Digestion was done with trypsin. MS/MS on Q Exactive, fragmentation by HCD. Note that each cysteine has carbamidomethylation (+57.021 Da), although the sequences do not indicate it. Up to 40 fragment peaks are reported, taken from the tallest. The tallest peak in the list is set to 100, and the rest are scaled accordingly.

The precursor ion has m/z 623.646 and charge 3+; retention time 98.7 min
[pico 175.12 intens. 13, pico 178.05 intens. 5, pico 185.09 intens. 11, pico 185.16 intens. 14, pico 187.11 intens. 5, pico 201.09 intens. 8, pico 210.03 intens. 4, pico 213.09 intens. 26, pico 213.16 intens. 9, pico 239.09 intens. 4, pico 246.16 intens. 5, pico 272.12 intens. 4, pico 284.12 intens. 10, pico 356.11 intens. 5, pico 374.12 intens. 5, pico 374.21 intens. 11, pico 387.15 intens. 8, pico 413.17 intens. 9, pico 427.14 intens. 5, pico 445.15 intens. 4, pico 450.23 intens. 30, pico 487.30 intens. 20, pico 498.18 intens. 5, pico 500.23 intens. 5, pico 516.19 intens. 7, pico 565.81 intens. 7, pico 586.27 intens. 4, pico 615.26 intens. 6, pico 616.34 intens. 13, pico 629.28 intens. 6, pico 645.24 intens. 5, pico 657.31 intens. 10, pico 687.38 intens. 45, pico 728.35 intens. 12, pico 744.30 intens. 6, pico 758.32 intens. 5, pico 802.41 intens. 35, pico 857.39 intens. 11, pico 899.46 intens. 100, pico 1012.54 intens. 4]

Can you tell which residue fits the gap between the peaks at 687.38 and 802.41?
A gap of 115.03 fits aspartate (D), residue mass 115.03.

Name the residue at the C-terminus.
Arginine, R.

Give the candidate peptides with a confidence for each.
IVEEDAAEIPDAEIQAR
Conf.: 0.99

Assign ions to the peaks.
y1 (175.12), int PD-CO (185.09), a2 (185.16), int AE (201.09), int PD (213.09), b2 (213.16), y2 (246.16), int AAE (272.12), int PDA (284.12), int EED-H2O (356.11), int EED (374.12), y3 (374.21), int EDAA (387.15), int PDAE (413.17), int EEDA (445.15), y8(2+) (450.23), y4 (487.30), b5 (586.27), y5 (616.34), b6 (657.31), y6 (687.38), b7 (728.35), y7 (802.41), b8 (857.39), y8 (899.46), y9 (1012.54)

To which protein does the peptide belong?
Uncharacterized protein (LtaPh_3028900, A0A640KMF6, Leishmania tarentolae), residues 161 to 177.

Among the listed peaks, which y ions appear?
y1, y2, y3, y4, y5, y6, y7, y8 and y9.

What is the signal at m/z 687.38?
The peak at m/z 687.38 is y6: the last 6 residues (AEIQAR), charge 1+.